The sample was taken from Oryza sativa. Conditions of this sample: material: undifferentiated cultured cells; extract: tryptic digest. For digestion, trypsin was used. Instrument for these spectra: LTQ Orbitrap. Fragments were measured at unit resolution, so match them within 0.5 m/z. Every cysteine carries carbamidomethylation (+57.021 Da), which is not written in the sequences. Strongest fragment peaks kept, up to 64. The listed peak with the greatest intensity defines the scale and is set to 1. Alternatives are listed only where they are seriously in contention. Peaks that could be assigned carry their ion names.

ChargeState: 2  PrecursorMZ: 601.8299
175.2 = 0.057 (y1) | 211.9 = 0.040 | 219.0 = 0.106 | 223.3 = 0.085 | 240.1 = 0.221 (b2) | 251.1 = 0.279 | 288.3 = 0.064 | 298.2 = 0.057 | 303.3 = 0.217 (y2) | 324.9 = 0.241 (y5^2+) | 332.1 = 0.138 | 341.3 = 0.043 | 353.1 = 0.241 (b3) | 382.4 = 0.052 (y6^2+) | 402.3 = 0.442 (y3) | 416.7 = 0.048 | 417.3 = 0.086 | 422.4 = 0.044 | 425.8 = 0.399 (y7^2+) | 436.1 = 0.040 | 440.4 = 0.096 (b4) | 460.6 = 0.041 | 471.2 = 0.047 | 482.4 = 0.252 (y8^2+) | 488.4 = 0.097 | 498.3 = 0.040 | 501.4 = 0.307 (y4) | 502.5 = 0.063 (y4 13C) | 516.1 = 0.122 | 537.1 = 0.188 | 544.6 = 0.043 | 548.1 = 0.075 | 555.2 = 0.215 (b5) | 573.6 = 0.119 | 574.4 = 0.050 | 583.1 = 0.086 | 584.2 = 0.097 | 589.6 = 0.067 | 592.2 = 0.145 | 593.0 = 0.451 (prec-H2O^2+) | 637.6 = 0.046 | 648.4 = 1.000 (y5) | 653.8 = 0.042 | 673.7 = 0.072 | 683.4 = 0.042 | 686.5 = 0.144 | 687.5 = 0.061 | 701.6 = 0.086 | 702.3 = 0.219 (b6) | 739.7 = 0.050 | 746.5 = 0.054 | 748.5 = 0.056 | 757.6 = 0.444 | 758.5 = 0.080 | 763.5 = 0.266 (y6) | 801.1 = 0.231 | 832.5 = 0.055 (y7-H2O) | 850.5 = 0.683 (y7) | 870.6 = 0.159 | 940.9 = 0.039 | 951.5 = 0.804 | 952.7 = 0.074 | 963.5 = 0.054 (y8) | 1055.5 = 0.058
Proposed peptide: [-17.0265]-QQISDFVVKR, probability 99%
Elemental formula: C54H87N15O16 | Calculated monoisotopic mass: 1201.6455 Da | Matched intensity: 54% | Bonds covered: 8 of 9 | Protein's organism: Oryza sativa | Measured neutral mass: 1201.645 Da